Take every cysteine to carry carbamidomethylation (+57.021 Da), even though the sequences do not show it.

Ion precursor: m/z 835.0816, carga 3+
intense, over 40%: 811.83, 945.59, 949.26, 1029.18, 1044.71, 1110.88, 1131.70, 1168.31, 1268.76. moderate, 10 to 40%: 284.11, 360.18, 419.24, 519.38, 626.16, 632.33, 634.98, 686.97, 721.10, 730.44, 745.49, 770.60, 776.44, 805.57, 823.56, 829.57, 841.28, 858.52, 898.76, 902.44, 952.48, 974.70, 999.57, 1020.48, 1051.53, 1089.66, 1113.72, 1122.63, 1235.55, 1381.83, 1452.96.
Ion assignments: y4 519.38, y5 +L 632.33, y6 +L 745.49, y7 +L 858.52, y8 +S 945.59, y9 +V 1044.71, y10 +S 1131.70, y11 +H 1268.76, y11^2 634.98, y12 +I 1381.83, y13 +A 1452.96, y14^2 +V 776.44, y15^2 +E 841.28, y16^2 +D 898.76, y17^2 +T 949.26, y18^2 +C 1029.18, y19^2 +Y 1110.88, y20^2 +D 1168.31, y21^3 +P 811.83, b3 +APD 284.11, b8 952.48, b9 +V 1051.53, b10 +A 1122.63, b11 +I 1235.55, b12^2 +H 686.97, b13^2 +S 730.44, b15^2 +VS 823.56, y10-18 1113.72, y11-18^2 626.16, a4 419.24, precursor-18^3 829.57
Best hit: APDYCTDEVAIHSVSLLLACLR (prob. 0.99)
Mods: only the fixed ones | Molecular formula: C108H175N29O35S2 | Monoisotopic mass: 2502.2247 Da | Bond coverage: 18 of 21 | Measured neutral mass: 2502.223 Da | Order not fixed by the main ion series: A19-R22

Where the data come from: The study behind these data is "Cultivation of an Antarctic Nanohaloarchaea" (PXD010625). Recorded for this sample: run type: fraction series; organism: Candidatus Nanohaloarchaeum antarcticus with Halorubrum lacusprofundi (enrichment co-culture); material: cells (whole cell protein extract); extract: SDS-PAGE gel slice, in-gel trypsin digest; fraction: gel slice 52-95 kDa. The protease here was trypsin. The mass spectrometer was Orbitrap Fusion Lumos. Fragment masses are of low resolution, good to about 0.5 m/z.